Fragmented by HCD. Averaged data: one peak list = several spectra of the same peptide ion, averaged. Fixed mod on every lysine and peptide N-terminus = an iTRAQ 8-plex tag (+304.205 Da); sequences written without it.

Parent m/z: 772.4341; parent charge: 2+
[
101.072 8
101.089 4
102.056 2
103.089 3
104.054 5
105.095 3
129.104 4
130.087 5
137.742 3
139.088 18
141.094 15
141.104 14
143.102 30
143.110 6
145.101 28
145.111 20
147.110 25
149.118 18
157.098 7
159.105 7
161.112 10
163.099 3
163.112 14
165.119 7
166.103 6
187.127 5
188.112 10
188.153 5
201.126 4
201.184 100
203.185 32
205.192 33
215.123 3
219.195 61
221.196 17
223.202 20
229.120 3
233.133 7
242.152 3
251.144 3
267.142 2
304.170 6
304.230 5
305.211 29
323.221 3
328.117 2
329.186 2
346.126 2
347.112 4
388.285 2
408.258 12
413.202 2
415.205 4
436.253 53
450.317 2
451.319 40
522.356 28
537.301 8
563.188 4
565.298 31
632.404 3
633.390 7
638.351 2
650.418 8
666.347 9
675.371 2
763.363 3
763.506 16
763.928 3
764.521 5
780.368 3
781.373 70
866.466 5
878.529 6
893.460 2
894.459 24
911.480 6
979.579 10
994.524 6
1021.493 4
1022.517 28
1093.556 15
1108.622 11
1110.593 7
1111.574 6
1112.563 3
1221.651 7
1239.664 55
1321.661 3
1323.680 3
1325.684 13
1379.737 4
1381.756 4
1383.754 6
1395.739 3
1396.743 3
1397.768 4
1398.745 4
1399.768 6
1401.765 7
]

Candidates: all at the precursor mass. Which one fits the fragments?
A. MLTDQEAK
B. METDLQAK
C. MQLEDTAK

Option B: METDLQAK.

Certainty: firm, 99%
Peak identities:
* 101.07 = immonium Q
* 102.06 = immonium E
* 104.05 = immonium M
* 305.21 = intact tag
* 328.12 = internal ETD-18
* 346.13 = internal ETD
* 408.26 = a1
* 436.25 = b1
* 451.32 = y1
* 522.36 = y2
* 537.30 = a2
* 565.30 = b2
* 632.40 = y3-18
* 633.39 = y3-17
* 638.35 = a3
* 650.42 = y3
* 666.35 = b3
* 763.36 = b4-18
* 763.51 = y4
* 763.93 = precursor-17^2+
* 764.52 = y4 iso1
* 781.37 = b4
* 866.47 = a5
* 878.53 = y5
* 894.46 = b5
* 979.58 = y6
* 994.52 = a6
* 1022.52 = b6
* 1093.56 = b7
* 1108.62 = y7